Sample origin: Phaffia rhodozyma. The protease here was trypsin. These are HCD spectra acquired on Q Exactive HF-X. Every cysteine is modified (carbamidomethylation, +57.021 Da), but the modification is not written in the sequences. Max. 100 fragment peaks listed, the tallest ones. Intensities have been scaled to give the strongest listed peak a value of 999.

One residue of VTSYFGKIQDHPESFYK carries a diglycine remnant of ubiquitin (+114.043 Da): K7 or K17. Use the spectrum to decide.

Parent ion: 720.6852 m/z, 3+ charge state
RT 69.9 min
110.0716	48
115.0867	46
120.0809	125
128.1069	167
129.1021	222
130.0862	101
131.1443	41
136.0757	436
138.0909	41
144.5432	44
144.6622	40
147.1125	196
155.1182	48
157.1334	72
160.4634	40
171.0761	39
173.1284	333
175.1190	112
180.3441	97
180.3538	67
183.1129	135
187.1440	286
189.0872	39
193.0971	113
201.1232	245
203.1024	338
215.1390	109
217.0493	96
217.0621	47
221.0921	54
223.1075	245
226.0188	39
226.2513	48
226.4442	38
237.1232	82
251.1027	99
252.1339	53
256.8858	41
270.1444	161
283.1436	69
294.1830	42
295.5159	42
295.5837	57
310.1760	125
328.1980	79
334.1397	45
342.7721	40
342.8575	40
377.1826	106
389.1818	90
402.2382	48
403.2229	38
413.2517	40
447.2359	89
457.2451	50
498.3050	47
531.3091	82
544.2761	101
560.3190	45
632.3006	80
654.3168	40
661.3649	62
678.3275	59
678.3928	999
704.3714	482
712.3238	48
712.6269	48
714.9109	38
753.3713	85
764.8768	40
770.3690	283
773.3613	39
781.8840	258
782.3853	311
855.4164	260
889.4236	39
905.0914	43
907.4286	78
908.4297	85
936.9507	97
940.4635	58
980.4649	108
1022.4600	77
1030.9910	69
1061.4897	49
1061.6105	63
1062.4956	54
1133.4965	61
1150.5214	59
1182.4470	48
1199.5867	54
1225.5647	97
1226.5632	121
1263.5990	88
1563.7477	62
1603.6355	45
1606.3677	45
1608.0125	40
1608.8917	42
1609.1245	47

It is K7, and not K17, that fits y1 at 147.1125, y2 at 310.1760 and y6 at 770.3690. VTSYFGK[GG]IQDHPESFYK, with K7 as the site.

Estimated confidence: 99%
Fragment matches: 147.11 = y1, 310.18 = y2, 457.25 = y3, 544.28 = y4, 770.37 = y6, 907.43 = y7, 1022.46 = y8, 1150.52 = y9, 1263.60 = y10, 632.30 = y10++, 753.37 = y11++, 781.88 = y12++, 855.42 = y13++, 936.95 = y14++, 980.46 = y15++, 1030.99 = y16++, 201.12 = b2, 129.10 = y1-H2O, 130.09 = y1-NH3, 889.42 = y7-H2O, 1133.50 = y9-NH3, 183.11 = b2-H2O, 270.14 = b3-H2O, 173.13 = a2, 413.25 = int(GK[GG]I), 447.24 = int(FGK[GG]), 560.32 = int(FGK[GG]I), 110.07 = immonium H, 120.08 = immonium F, 136.08 = immonium Y, 782.39 = y12++ isotope, 908.43 = y7 isotope